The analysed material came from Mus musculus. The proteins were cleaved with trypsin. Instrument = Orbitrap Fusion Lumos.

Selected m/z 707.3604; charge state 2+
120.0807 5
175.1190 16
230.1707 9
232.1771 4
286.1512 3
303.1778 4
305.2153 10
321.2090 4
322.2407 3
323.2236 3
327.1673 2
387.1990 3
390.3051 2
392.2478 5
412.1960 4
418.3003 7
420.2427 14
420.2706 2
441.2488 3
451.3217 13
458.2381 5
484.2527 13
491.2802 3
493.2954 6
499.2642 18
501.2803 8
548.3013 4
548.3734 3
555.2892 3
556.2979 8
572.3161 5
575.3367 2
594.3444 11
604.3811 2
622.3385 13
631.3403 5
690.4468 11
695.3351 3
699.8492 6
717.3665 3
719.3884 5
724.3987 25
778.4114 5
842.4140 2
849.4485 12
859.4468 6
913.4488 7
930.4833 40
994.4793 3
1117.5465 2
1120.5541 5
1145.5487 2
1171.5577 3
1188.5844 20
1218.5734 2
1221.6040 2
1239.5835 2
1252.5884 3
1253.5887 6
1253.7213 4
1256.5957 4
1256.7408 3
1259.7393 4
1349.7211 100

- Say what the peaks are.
  175.1190,y1
303.1778,y2
501.2803,y4
572.3161,y5
719.3884,y6
994.4793,y9
420.2427,b1
491.2802,b2
548.3013,b3
695.3351,b4
842.4140,b5
913.4488,b6
286.1512,y2-NH3
387.1990,y3-NH3
484.2527,y4-NH3
555.2892,y5-NH3
859.4468,y8-CH4SO
930.4833,y9-CH4SO
631.3403,b4-CH4SO
778.4114,b5-CH4SO
849.4485,b6-CH4SO
1221.6040,b9-H2O
392.2478,a1
327.1673,internal PTQ
120.0807,F immonium
305.2153,whole tag

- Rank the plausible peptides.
  [+304.2071]-DAGM[+15.9949]FAPTQR [firm]

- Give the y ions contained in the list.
  y1, y2, y4, y5, y6 and y9.

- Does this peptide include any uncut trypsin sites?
  Zero.